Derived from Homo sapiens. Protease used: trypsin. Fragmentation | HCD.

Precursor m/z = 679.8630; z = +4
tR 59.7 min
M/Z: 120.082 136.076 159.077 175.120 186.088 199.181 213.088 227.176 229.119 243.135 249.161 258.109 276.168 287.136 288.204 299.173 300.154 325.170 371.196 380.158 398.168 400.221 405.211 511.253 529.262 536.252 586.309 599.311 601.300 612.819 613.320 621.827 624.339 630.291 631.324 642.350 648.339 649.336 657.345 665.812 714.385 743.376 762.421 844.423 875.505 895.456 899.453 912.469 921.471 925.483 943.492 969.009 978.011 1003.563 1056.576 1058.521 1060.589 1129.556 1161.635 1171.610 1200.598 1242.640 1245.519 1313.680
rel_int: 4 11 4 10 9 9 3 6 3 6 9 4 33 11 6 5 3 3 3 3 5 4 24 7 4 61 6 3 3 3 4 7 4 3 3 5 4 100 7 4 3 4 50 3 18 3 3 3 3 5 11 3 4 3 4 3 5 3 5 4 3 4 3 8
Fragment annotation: 136.076: immonium Y; 159.077: int(TG); 175.120: y1; 186.088: int(GQ); 199.181: int(LI-CO); 227.176: int(LI); 229.119: int(LD); 243.135: int(LE); 249.161: a2; 258.109: int(DAA); 276.168: y2; 287.136: int(TGQ); 299.173: int(GQL); 300.154: int(LDA); 325.170: y5²⁺; 371.196: int(LDAA); 400.221: int(TGQL); 405.211: y3; 536.252: y4; 586.309: b10²⁺; 612.819: b11-H2O²⁺; 613.320: b11-H2O²⁺+i; 621.827: b11²⁺; 630.291: b5; 631.324: y5-H2O; 648.339: b12-H2O²⁺; 649.336: y5; 657.345: b12²⁺; 743.376: b6; 762.421: y6; 844.423: b7; 875.505: y7; 912.469: b17-H2O²⁺; 921.471: b17²⁺; 925.483: b8-H2O; 943.492: b8; 969.009: b18-H2O²⁺; 978.011: b18²⁺; 1003.563: y8; 1056.576: b9; 1060.589: y9; 1161.635: y10; 1171.610: b10; 1242.640: b11; 1313.680: b12
Best hit: LYDTHITVLDAALETGQLIIMETR - 0.99
Mods: none
Calculated mass: 2715.4153 Da
Precursor error: +2.8 ppm
Cleavages seen: 18 of 23
Source protein: Ubiquitin carboxyl-terminal hydrolase 11 (USP11, P51784)
Location: 254-277
Organism: Homo sapiens
Residues whose order the peaks leave open: L1-H5, L13-E14